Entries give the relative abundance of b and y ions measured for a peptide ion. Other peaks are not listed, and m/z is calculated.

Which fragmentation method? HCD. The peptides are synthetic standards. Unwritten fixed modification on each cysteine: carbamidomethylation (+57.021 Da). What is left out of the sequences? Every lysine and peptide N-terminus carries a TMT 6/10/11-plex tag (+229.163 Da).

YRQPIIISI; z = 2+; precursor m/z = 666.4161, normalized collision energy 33
132.102 50 y1
219.134 330 y2
332.218 50 y3
387.727 30 b4²⁺
393.234 20 b1
444.269 350 b5²⁺
500.811 999 b6²⁺
549.335 40 b2
557.353 959 b7²⁺
600.869 569 b8²⁺
655.439 20 y6
677.393 40 b3
887.530 60 b5
939.599 10 y8
1000.614 150 b6
1113.698 70 b7
1200.730 20 b8

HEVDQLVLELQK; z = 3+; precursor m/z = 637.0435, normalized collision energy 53
184.118 80 b1²⁺
248.639 310 b2²⁺
298.174 160 b3²⁺
355.687 509 b4²⁺
367.229 909 b1
376.276 699 y1
419.716 190 b5²⁺
476.258 20 b6²⁺
496.272 999 b2
504.334 280 y2
595.340 260 b3
617.418 120 y3
710.367 869 b4
746.461 30 y4
838.426 310 b5
859.545 20 y5
951.510 30 b6

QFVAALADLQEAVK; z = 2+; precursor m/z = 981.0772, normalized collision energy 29
358.229 609 b1
376.276 999 y1
475.344 300 y2
505.297 559 b2
546.381 490 y3
604.366 889 b3
675.403 879 b4
746.440 749 b5
803.482 220 y5
859.524 809 b6
916.567 809 y6
930.561 470 b7
1031.593 400 y7
1045.588 829 b8
1102.631 729 y8
1158.672 260 b9
1215.715 470 y9
1286.752 729 y10
1357.789 729 y11
1415.773 290 b11
1456.857 280 y12
1486.810 250 b12
1585.879 470 b13
1603.926 430 y13

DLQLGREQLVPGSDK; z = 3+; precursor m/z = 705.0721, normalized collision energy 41
345.197 370 b1
366.708 110 y5²⁺
376.276 619 y1
456.777 90 b6²⁺
458.281 160 b2
491.303 100 y2
521.298 70 b7²⁺
578.335 90 y3
585.327 430 b8²⁺
586.340 420 b3
635.356 270 y4
641.869 290 b9²⁺
679.385 10 y10²⁺
691.404 100 b10²⁺
699.424 240 b4
707.896 20 y11²⁺
732.409 999 y5
756.445 120 b5
764.438 30 y12²⁺
768.441 20 b12²⁺
811.957 10 b13²⁺
828.468 20 y13²⁺
831.477 90 y6
869.470 70 b14²⁺
885.010 130 y14²⁺
912.546 20 b6
944.561 20 y7
1041.589 50 b7
1169.648 50 b8
1201.663 20 y9
1282.732 80 b9
1381.800 90 b10